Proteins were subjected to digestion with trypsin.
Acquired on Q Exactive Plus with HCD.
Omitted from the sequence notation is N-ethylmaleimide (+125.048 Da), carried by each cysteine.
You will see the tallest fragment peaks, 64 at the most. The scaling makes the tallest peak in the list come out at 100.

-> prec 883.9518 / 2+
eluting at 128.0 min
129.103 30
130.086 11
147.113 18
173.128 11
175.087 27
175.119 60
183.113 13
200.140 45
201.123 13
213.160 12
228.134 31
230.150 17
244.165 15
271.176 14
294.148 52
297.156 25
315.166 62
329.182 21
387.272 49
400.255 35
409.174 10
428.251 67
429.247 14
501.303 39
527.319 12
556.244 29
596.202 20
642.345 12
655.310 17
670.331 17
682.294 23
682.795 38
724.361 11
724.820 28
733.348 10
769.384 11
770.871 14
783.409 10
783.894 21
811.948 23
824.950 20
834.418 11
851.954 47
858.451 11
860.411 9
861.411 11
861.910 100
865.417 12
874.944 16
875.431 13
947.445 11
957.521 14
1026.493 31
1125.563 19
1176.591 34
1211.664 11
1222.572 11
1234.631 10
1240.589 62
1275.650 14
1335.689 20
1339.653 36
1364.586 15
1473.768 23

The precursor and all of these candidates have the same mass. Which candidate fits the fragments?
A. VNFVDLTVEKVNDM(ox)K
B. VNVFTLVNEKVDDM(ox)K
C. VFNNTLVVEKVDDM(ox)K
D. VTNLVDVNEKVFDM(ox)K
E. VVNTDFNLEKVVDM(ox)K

Answer: D, VTNLVDVNEKVFDM(ox)K. Count the b and y ions that match: 5 for A, 5 for B, 5 for C, 20 for D and 5 for E.

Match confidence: 99%
Assignments: 428.251 = b4 | 1240.589 = y10 | 315.166 = b3 | 294.148 = y2 | 851.954 = prec-CH4SO++ | 200.140 = int NL-CO | 1339.653 = y11 | 400.255 = a4 | 1176.591 = y10-CH4SO | 228.134 = int NL | 1026.493 = y8 | 129.103 = y1-H2O | 556.244 = y4 | 297.156 = b3-H2O | 1473.768 = b13 | 783.894 = y13++ | 329.182 = int TNL | 1125.563 = y9 | 147.113 = y1 | 230.150 = y2-CH4SO | 655.310 = y5 | 670.331 = y11++ | 874.944 = prec-H2O++ | 1275.650 = y11-CH4SO | 201.123 = b2 | 183.113 = b2-H2O | 527.319 = b5 | 642.345 = b6 | 213.160 = int LV | 834.418 = y14++ | 1222.572 = y10-H2O | 1211.664 = b11 | 130.086 = y1-NH3 | 173.128 = a2 | 409.174 = y3 | 783.409 = y6